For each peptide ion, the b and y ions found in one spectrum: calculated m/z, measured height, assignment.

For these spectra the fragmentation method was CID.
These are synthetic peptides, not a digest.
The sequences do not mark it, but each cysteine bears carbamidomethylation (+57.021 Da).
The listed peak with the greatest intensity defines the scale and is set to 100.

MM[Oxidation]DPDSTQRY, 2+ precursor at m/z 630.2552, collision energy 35
pic 182.081 intensité 3 (y1); pic 279.083 intensité 23 (b2); pic 338.182 intensité 9 (y2); pic 385.177 intensité 1 (y6++);
pic 394.110 intensité 41 (b3); pic 433.704 intensité 5 (y7++); pic 466.241 intensité 13 (y3); pic 491.163 intensité 6 (b4);
pic 491.217 intensité 6 (y8++); pic 539.718 intensité 68 (b9++); pic 564.735 intensité 12 (y9++); pic 567.289 intensité 10 (y4);
pic 606.190 intensité 13 (b5); pic 654.321 intensité 24 (y5); pic 693.222 intensité 5 (b6); pic 769.348 intensité 6 (y6);
pic 794.270 intensité 5 (b7); pic 866.400 intensité 100 (y7); pic 922.328 intensité 5 (b8); pic 981.427 intensité 76 (y8);
pic 1078.429 intensité 1 (b9); pic 1128.463 intensité 3 (y9)

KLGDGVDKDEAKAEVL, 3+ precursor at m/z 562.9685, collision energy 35
pic 231.170 intensité 5 (y2); pic 242.186 intensité 2 (b2); pic 285.666 intensité 1 (b6++); pic 299.208 intensité 1 (b3);
pic 343.179 intensité 1 (b7++); pic 360.213 intensité 1 (y3); pic 380.216 intensité 1 (y7++); pic 407.227 intensité 1 (b8++);
pic 414.235 intensité 13 (b4); pic 431.250 intensité 2 (y4); pic 437.729 intensité 1 (y8++); pic 464.740 intensité 17 (b9++);
pic 471.256 intensité 3 (b5); pic 501.777 intensité 14 (y9++); pic 529.262 intensité 9 (b10++); pic 559.290 intensité 1 (y10++);
pic 559.345 intensité 1 (y5); pic 564.780 intensité 1 (b11++); pic 570.325 intensité 7 (b6); pic 628.828 intensité 12 (b12++);
pic 630.382 intensité 12 (y6); pic 637.335 intensité 23 (y12++); pic 664.346 intensité 9 (b13++); pic 685.352 intensité 18 (b7);
pic 694.849 intensité 3 (y13++); pic 723.360 intensité 28 (y14++); pic 728.868 intensité 20 (b14++); pic 759.425 intensité 10 (y7);
pic 778.402 intensité 80 (b15++); pic 779.902 intensité 100 (y15++); pic 813.446 intensité 7 (b8); pic 874.452 intensité 12 (y8);
pic 928.473 intensité 1 (b9); pic 1002.547 intensité 1 (y9); pic 1057.516 intensité 1 (b10); pic 1117.573 intensité 1 (y10);
pic 1128.553 intensité 2 (b11); pic 1216.642 intensité 1 (y11); pic 1256.648 intensité 1 (b12); pic 1273.663 intensité 1 (y12);
pic 1327.685 intensité 1 (b13); pic 1388.690 intensité 1 (y13)

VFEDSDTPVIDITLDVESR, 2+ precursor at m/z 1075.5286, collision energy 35
pic 376.187 intensité 1 (b3); pic 391.194 intensité 7 (y3); pic 490.262 intensité 8 (y4); pic 491.214 intensité 4 (b4);
pic 524.269 intensité 1 (y9++); pic 578.246 intensité 3 (b5); pic 605.289 intensité 23 (y5); pic 630.346 intensité 1 (y11++);
pic 678.872 intensité 1 (y12++); pic 693.273 intensité 7 (b6); pic 718.373 intensité 12 (y6); pic 729.396 intensité 1 (y13++);
pic 786.909 intensité 1 (y14++); pic 794.320 intensité 24 (b7); pic 819.421 intensité 36 (y7); pic 830.425 intensité 1 (y15++);
pic 891.373 intensité 2 (b8); pic 932.505 intensité 16 (y8); pic 952.460 intensité 6 (y17++); pic 990.441 intensité 13 (b9);
pic 1025.994 intensité 3 (y18++); pic 1047.532 intensité 55 (y9); pic 1103.526 intensité 15 (b10); pic 1160.616 intensité 26 (y10);
pic 1218.552 intensité 7 (b11); pic 1259.684 intensité 4 (y11); pic 1331.637 intensité 16 (b12); pic 1356.737 intensité 100 (y12);
pic 1432.684 intensité 5 (b13); pic 1457.785 intensité 18 (y13); pic 1545.768 intensité 10 (b14); pic 1572.812 intensité 6 (y14);
pic 1659.844 intensité 6 (y15); pic 1660.795 intensité 6 (b15); pic 1759.864 intensité 5 (b16); pic 1774.870 intensité 3 (y16);
pic 1888.906 intensité 2 (b17); pic 1903.913 intensité 1 (y17); pic 1975.938 intensité 1 (b18)

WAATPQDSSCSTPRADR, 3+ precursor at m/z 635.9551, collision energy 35
pic 181.095 intensité 1 (y3++); pic 258.124 intensité 7 (b2); pic 259.146 intensité 1 (y4++); pic 290.146 intensité 1 (y2);
pic 307.672 intensité 1 (y5++); pic 329.161 intensité 5 (b3); pic 358.196 intensité 1 (y6++); pic 361.183 intensité 1 (y3);
pic 430.208 intensité 7 (b4); pic 481.727 intensité 1 (y8++); pic 517.284 intensité 1 (y4); pic 525.243 intensité 2 (y9++);
pic 568.759 intensité 6 (y10++); pic 614.337 intensité 2 (y5); pic 626.273 intensité 4 (y11++); pic 655.320 intensité 1 (b6);
pic 690.302 intensité 2 (y12++); pic 715.385 intensité 1 (y6); pic 738.828 intensité 100 (y13++); pic 770.347 intensité 1 (b7);
pic 773.341 intensité 1 (b14++); pic 789.352 intensité 26 (y14++); pic 802.417 intensité 1 (y7); pic 808.860 intensité 1 (b15++);
pic 824.871 intensité 65 (y15++); pic 857.379 intensité 1 (b8); pic 860.389 intensité 13 (y16++); pic 866.373 intensité 2 (b16++);
pic 944.411 intensité 1 (b9); pic 962.447 intensité 1 (y8); pic 1049.479 intensité 1 (y9); pic 1136.511 intensité 1 (y10);
pic 1476.650 intensité 1 (y13)

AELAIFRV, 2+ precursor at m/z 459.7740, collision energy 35
pic 201.087 intensité 49 (b2); pic 267.674 intensité 1 (y4++); pic 274.187 intensité 13 (y2); pic 303.192 intensité 1 (y5++);
pic 314.171 intensité 42 (b3); pic 359.734 intensité 32 (y6++); pic 385.208 intensité 50 (b4); pic 401.235 intensité 100 (b7++);
pic 421.256 intensité 84 (y3); pic 424.255 intensité 2 (y7++); pic 498.292 intensité 52 (b5); pic 534.340 intensité 79 (y4);
pic 605.377 intensité 76 (y5); pic 645.361 intensité 9 (b6); pic 718.461 intensité 81 (y6); pic 801.462 intensité 23 (b7);
pic 847.504 intensité 1 (y7)